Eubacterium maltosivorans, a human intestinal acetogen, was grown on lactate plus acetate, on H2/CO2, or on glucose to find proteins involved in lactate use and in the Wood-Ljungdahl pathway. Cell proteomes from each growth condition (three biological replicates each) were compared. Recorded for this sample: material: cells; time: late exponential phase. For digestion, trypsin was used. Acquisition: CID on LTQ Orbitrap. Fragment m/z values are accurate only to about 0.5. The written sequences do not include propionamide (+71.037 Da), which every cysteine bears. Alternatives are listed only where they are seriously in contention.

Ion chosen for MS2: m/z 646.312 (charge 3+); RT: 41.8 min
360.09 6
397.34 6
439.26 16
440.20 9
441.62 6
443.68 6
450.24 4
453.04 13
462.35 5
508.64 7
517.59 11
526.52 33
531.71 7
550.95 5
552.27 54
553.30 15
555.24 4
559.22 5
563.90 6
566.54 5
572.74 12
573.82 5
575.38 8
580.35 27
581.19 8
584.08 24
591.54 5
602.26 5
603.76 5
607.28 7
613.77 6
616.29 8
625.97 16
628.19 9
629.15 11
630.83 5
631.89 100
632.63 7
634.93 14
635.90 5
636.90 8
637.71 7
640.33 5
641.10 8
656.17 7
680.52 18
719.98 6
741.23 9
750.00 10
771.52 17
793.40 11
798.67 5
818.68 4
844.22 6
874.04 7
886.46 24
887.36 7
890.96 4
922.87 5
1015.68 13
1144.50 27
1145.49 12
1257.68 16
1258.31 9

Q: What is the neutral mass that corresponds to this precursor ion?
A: Computed: 1935.914 Da. Method: (m/z − 1.00728) × 3.

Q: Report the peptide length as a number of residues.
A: Residue count: 16.

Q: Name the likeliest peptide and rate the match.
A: TPGREDDDEEIKLYTR
Estimated probability: 0.99

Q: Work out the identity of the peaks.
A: 439.26 y3; 552.27 y4; 680.52 y5; 793.40 y6; 397.34 y6++; 526.52 y8++; 584.08 y9++; 771.52 b7; 886.46 b8; 443.68 b8++; 1015.68 b9; 1144.50 b10; 572.74 b10++; 1257.68 b11; 750.00 b13++; 517.59 y8-H2O++; 741.23 b13-H2O++; 553.30 y4 iso1; 887.36 b8 iso1; 1145.49 b10 iso1